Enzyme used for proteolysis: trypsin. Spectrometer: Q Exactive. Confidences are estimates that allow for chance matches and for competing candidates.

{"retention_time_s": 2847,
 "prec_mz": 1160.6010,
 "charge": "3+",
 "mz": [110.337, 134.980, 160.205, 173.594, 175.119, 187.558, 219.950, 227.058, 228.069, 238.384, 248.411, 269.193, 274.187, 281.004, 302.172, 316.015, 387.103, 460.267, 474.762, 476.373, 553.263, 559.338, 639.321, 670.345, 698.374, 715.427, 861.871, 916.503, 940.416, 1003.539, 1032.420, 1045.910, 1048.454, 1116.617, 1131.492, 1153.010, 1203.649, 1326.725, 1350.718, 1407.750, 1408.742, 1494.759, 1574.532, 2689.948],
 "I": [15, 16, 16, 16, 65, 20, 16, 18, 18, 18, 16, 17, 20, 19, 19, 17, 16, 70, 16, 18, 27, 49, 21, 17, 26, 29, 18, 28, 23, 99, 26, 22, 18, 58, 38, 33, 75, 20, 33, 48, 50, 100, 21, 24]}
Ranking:
  ESGPSLVKPSQTLSLTC(+57.02)TVSGFSLSSNGVVWVR (confidence 0.90)
Mods: carbamidomethylation on C17
Chemical formula: C152H247N41O50S
Explained intensity: 58%
Cleavages seen: 13 of 32
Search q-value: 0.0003
Stretches of unproven order: E1-V7, K8-V19, S26-N27, G28-V29
Annotation: 175.119 -> y1, 274.187 -> y2, 302.172 -> TLS internal, 460.267 -> y3, 553.263 -> b6-H2O, 559.338 -> y4, 670.345 -> b7, 715.427 -> y6, 916.503 -> y8, 1003.539 -> y9, 1116.617 -> y10, 1203.649 -> y11, 1350.718 -> y12, 1407.750 -> y13, 1408.742 -> y13 13C, 1494.759 -> y14